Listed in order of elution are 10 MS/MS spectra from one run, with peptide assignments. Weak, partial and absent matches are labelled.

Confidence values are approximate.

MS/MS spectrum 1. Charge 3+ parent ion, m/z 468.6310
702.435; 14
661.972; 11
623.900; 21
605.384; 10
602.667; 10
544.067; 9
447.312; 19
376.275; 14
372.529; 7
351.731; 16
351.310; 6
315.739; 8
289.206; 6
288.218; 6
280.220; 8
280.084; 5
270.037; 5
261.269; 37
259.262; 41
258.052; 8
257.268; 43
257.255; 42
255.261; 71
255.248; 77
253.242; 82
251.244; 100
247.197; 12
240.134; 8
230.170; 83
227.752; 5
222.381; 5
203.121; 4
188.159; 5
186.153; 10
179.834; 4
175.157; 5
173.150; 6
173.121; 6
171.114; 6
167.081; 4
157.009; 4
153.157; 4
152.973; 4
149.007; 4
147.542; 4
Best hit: [TMT6plex]-K[TMT6plex]DPTGAK[TMT6plex]
Match probability: 90%
Alternatives: n/a
Order taken from the database: K1-D2, T4-G5
Peak annotations:
230.170 → tag ion
351.731 → b2 2+
376.275 → y1
447.312 → y2
605.384 → y4
702.435 → y5

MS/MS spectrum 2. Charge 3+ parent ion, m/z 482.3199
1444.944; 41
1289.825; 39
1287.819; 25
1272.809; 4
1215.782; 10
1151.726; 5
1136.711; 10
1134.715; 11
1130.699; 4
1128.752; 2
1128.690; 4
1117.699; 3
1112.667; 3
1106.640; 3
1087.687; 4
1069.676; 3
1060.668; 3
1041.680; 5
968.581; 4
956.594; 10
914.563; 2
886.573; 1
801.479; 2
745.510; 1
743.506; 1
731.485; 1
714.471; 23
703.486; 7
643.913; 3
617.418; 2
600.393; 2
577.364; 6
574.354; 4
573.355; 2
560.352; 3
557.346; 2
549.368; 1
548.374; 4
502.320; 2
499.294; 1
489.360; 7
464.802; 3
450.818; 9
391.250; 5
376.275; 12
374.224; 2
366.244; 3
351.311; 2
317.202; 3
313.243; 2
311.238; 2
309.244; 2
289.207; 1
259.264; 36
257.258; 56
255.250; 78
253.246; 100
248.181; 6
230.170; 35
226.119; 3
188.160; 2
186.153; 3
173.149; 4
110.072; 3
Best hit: [TMT6plex]-SGK[TMT6plex]PQLK[TMT6plex]
Match probability: 90%
Alternatives: n/a
Order taken from the database: none
Peak annotations:
230.170 → tag ion
289.207 → a1
317.202 → b1
366.244 → b3 2+
374.224 → b2
376.275 → y1
489.360 → y2
600.393 → y3-NH3
617.418 → y3
703.486 → a3
714.471 → y4
731.485 → b3
956.594 → b5
1041.680 → a6
1069.676 → b6
1128.752 → y6
1444.944 → p

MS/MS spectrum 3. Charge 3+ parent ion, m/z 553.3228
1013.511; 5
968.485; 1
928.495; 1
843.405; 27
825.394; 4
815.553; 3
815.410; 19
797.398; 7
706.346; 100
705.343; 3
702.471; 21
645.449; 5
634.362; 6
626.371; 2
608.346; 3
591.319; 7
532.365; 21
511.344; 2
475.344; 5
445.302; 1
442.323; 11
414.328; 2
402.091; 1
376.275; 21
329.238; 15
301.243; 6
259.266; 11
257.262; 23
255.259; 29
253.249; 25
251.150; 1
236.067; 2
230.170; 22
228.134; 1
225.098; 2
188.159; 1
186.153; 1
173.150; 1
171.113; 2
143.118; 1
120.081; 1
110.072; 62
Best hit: [+229.1629]-VIC[+45.9877]DHLGLGVK[+229.1629]
Match probability: 90%
Alternatives: n/a
Peak annotations:
110.072 → immonium H
143.118 → internal LG-CO
171.113 → internal LG
228.134 → internal GLG
230.170 → tag ion
251.150 → internal HL
301.243 → a1
329.238 → b1
376.275 → y1
402.091 → internal C[+45.9877]DH
414.328 → a2
442.323 → b2
475.344 → y2
532.365 → y3
591.319 → b3
645.449 → y4
702.471 → y5
706.346 → b4
815.410 → a5
815.553 → y6
825.394 → b5-H2O
843.405 → b5
1013.511 → b7

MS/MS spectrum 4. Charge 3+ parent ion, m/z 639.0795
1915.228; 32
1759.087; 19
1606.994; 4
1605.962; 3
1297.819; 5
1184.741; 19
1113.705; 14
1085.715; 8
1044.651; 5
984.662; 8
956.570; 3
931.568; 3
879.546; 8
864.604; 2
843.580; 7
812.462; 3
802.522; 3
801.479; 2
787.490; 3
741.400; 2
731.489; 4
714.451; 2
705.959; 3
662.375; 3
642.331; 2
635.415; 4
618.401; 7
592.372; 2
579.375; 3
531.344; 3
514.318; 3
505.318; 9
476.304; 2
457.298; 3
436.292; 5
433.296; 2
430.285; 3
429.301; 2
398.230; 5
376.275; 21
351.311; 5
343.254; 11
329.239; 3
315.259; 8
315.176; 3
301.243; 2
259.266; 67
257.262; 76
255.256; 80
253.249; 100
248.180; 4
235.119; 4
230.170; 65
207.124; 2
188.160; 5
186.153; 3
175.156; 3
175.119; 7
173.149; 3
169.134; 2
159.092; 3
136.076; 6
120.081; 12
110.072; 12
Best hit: [TMT6plex]-LNGK[TMT6plex]IEALLEK[TMT6plex]
Match probability: 99%
Alternatives: n/a
Order taken from the database: none
Peak annotations:
230.170 → tag ion
315.259 → a1
343.254 → b1
376.275 → y1
429.301 → a2
436.292 → b4 2+
457.298 → b2
505.318 → y2
514.318 → b3
618.401 → y3
705.959 → b9 2+
731.489 → y4
802.522 → y5
931.568 → y6
984.662 → b5
1044.651 → y7
1085.715 → a6
1113.705 → b6
1184.741 → b7
1297.819 → b8
1915.228 → p

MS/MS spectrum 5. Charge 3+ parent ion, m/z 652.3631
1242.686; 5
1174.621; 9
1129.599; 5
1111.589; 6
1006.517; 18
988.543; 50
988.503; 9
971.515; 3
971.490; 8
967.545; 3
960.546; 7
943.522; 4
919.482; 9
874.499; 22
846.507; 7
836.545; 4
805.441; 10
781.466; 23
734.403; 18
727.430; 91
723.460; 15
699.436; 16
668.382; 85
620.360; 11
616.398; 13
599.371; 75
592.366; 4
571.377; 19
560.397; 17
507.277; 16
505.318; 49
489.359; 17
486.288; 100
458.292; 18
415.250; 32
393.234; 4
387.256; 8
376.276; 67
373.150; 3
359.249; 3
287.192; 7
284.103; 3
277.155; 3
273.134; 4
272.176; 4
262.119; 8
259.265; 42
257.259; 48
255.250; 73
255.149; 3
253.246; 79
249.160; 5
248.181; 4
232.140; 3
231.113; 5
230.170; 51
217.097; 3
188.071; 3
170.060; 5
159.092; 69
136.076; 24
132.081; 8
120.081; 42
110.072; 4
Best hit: [TMT6plex]-GQALQFNWLYEK[TMT6plex]
Match probability: 99%
Alternatives: n/a
Order taken from the database: none
Peak annotations:
120.081 → immonium F
136.076 → immonium Y
159.092 → immonium W
230.170 → tag ion
249.160 → internal LY-CO
262.119 → internal FN
277.155 → internal LY
287.192 → b1
359.249 → y1-NH3
376.276 → y1
387.256 → a2
415.250 → b2
458.292 → a3
486.288 → b3
505.318 → y2
571.377 → a4
599.371 → b4
668.382 → y3
699.436 → a5
727.430 → b5
781.466 → y4
846.507 → a6
874.499 → b6
960.546 → a7
967.545 → y5
971.515 → b7-NH3
988.543 → b7
1174.621 → b8

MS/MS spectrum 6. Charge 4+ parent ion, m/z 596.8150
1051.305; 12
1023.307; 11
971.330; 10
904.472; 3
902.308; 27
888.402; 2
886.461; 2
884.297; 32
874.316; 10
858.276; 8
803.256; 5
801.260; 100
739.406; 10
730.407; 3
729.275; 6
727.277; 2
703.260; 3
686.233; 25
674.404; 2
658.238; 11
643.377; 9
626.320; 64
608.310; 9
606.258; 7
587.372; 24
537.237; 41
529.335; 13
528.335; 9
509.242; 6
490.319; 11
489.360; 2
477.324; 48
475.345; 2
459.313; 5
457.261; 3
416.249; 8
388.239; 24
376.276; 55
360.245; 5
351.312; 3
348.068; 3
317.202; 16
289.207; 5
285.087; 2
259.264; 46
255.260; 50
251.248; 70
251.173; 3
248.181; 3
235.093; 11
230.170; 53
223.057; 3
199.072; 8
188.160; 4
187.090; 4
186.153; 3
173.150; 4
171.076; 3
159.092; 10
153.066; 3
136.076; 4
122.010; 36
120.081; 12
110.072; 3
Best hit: [TMT6plex]-WLNSSSAFSVWDTSPNK[TMT6plex]
Match probability: 99%
Alternatives: n/a
Order taken from the database: A7-T13
Peak annotations:
120.081 → immonium F
159.092 → immonium W
230.170 → tag ion
376.276 → y1
416.249 → b1
490.319 → y2
529.335 → b2
587.372 → y3
643.377 → b3
674.404 → y4
730.407 → b4
886.461 → b6-H2O
904.472 → b6

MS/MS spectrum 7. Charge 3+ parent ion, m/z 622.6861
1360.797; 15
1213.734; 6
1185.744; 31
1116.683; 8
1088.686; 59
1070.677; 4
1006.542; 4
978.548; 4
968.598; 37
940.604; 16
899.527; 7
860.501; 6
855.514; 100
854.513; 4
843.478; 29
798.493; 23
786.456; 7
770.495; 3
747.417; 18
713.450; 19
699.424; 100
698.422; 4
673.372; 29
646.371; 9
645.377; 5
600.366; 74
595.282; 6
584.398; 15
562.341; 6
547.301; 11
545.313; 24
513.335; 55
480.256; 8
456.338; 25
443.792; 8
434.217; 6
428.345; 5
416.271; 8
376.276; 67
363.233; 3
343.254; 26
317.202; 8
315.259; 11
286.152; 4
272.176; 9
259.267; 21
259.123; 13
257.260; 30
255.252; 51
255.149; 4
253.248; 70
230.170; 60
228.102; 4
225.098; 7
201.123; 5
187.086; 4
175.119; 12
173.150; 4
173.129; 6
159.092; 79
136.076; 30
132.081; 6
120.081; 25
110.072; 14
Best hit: [TMT6plex]-SVEQLGYITVLMQR
Match probability: 90%
Alternatives: n/a
Order taken from the database: M12-Q13
Peak annotations:
136.076 → immonium Y
175.119 → y1
230.170 → tag ion
286.152 → y2-NH3
317.202 → b1
416.271 → b2
434.217 → y3
545.313 → b3
547.301 → y4
645.377 → a4
646.371 → y5
673.372 → b4
747.417 → y6
786.456 → b5
843.478 → b6
860.501 → y7
978.548 → a7
1006.542 → b7
Looks chimeric with: [TMT6plex]-LLQDVGLWISHK[TMT6plex], 3+, precursor 623.05. Ions: y1 376.276, b2 456.338, y2 513.335, b3 584.398, y3 600.366, b4 699.424, y4 713.450, b5 798.493, b6 855.514, y5 899.527, b7 968.598

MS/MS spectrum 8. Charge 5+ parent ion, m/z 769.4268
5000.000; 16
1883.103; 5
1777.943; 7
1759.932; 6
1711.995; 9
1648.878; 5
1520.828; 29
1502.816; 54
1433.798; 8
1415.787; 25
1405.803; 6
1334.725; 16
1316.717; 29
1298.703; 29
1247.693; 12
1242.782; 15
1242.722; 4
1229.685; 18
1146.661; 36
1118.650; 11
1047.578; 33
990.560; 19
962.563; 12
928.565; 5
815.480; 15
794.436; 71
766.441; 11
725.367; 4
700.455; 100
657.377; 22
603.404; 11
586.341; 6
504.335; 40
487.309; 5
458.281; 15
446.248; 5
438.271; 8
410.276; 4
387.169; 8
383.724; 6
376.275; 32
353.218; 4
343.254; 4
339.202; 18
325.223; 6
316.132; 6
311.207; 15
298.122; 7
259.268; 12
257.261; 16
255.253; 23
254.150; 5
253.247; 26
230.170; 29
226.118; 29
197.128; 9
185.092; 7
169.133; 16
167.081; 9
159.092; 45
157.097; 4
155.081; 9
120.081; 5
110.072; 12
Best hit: [TMT6plex]-IDQAHPVGVTSVSWAPSMAPGALVGSGLLDPVQK[TMT6plex]
Match probability: 99%
Alternatives: n/a
Order taken from the database: V9-T10, W14-A15, P16-V24, G25-L28
Peak annotations:
110.072 → immonium H
155.081 → internal PG
157.097 → internal VG
159.092 → immonium W
167.081 → internal PS-H2O
169.133 → internal PV-CO
185.092 → internal PS
197.128 → internal PV
226.118 → internal APG
230.170 → tag ion
254.150 → internal PVG
298.122 → internal PSM-H2O
316.132 → internal PSM
339.202 → internal PGAL
343.254 → b1
353.218 → internal PVGV
376.275 → y1
387.169 → internal APSM
438.271 → internal PGALV
446.248 → b6 2+
458.281 → b2
487.309 → y2-NH3
504.335 → y2
586.341 → b3
603.404 → y3
657.377 → b4
700.455 → y4
766.441 → a5
794.436 → b5
815.480 → y5
928.565 → y6
962.563 → a7
990.560 → b7
1047.578 → b8
1229.685 → b10-H2O
1242.722 → y10
1247.693 → b10
1298.703 → y24 2+
1316.717 → b11-H2O
1334.725 → b11
1405.803 → a12
1415.787 → b12-H2O
1433.798 → b12
1502.816 → b13-H2O
1520.828 → b13
1759.932 → b15-H2O
1777.943 → b15

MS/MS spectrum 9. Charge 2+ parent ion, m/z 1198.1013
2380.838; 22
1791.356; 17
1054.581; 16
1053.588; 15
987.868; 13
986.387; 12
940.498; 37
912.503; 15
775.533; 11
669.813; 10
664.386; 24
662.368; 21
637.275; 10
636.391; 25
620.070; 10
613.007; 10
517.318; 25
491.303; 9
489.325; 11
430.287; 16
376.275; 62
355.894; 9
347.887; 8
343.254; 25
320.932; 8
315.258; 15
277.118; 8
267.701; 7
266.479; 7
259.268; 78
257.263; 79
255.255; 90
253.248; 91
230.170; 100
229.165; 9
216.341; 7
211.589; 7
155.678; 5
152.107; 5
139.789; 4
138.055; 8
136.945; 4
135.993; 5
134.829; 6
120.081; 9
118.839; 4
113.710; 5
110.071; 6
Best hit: [+229.1629]-LSSFFEILTTC[+45.9877]TDGNDK[+229.1629]
Match probability: 90%
Alternatives: n/a
Peak annotations:
120.081 → immonium F
230.170 → tag ion
315.258 → a1
343.254 → b1
376.275 → y1
430.287 → b2
489.325 → a3
491.303 → y2
517.318 → b3
636.391 → a4
662.368 → y4
664.386 → b4
912.503 → a6
940.498 → b6
1053.588 → b7

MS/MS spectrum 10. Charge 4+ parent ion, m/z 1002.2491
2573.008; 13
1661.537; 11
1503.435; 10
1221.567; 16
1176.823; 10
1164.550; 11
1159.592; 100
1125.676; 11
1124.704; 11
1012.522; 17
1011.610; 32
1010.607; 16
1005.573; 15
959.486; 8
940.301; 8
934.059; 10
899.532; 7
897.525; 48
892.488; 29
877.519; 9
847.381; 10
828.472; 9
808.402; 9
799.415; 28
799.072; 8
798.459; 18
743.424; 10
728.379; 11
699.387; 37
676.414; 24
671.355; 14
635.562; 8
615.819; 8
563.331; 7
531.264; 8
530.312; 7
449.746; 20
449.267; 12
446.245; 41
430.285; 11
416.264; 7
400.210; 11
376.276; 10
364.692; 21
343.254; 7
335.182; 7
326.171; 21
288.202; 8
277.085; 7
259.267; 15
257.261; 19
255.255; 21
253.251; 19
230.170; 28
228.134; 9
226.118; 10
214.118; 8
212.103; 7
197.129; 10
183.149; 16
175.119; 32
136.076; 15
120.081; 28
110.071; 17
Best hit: [TMT6plex]-TDPQGAVNFALM[Oxidation]MSQMEGGSPIDYNTITDLFLQR
Match probability: 30%
Alternatives: [TMT6plex]-TDPQGAVNFALMM[Oxidation]SQMEGGSPIDYNTITDLFLQR - 30%; [TMT6plex]-TDPQGAVNFALMMSQM[Oxidation]EGGSPIDYNTITDLFLQR - 25%
These differ only in where the modification sits.
Peak annotations (first sequence):
120.081 → immonium F
136.076 → immonium Y
175.119 → y1
228.134 → internal GAV
230.170 → tag ion
326.171 → internal PID
416.264 → y3
446.245 → b2
563.331 → y4
671.355 → b4
676.414 → y5
728.379 → b5
799.415 → b6
892.488 → y7
1005.573 → y8
1012.522 → b8
1159.592 → b9

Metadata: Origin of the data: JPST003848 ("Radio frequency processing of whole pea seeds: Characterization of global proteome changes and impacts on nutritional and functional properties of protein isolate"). The sample comes from Lathyrus oleraceus subsp. oleraceus. Yellow pea seeds were treated with radio frequency processing and the protein isolate was analysed by TMT-labelled global proteomics. Runs are fractions of two TMT plexes; the mixed conditions are labelled within each run. Recorded for this sample: material: seed protein isolate. Enzyme: trypsin. The data come from Q Exactive.